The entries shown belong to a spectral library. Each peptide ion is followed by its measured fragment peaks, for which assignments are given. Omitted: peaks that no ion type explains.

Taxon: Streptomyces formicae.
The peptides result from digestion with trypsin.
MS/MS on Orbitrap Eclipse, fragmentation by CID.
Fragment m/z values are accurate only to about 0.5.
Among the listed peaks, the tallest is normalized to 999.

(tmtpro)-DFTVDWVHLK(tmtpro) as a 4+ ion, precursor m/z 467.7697
400.9 403 y4(2+) or y7(3+)
432.7 90 b5-H2O(2+)
451.2 782 y1
493.8 170 y5(2+)
551.3 999 y6(2+)
564.3 57 y2
567.3 198 b2
600.9 416 y7(2+)
650.4 137 b3-H2O
668.4 263 b3
669.3 61 b3 13C
767.4 23 b4
Certainty: firm